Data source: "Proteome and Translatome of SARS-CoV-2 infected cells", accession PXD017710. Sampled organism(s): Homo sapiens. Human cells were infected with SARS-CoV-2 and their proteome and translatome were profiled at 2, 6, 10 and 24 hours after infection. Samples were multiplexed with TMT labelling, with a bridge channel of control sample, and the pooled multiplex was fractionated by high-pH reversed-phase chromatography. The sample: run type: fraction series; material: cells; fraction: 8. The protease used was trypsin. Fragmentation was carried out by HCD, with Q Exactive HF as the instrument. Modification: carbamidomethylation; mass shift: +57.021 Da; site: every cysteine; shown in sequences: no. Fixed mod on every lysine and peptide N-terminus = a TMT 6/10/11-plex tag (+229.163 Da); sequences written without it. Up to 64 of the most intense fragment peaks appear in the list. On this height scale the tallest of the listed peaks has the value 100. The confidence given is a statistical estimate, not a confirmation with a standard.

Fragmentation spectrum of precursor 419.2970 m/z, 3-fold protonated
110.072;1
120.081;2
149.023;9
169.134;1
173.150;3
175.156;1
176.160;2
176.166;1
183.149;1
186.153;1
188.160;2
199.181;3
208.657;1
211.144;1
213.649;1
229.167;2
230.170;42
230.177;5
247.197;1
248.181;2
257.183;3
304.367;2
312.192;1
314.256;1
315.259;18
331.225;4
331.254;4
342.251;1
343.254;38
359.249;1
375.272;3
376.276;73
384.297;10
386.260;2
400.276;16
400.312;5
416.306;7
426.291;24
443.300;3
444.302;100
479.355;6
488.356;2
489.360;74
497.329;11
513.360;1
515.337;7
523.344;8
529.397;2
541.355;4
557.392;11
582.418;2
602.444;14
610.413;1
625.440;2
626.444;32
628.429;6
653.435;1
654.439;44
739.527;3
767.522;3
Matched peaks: y1+ +K at 376.276, y2+ +L at 489.360, y3+ +I at 602.444, b1+ +L at 343.254, b2+ +T at 444.302, b3+ +P at 541.355, b4+ +L at 654.439, b5+ +I at 767.522, y1-NH3+ at 359.249, b2-H2O+ at 426.291, b3-H2O+ at 523.344, a1+ at 315.259, a2+ at 416.306, a3+ at 513.360, a4+ at 626.444, a5+ at 739.527, int(PL-CO) at 183.149, int(PL) at 211.144, int(TPL) at 312.192, whole tag at 230.170
ID: LTPLILK (90%)
Mods: only the fixed ones
Error: +0.9 ppm
Matched intensity: 77%
Backbone bonds with an ion: 6 of 6
Residues whose order the peaks leave open: none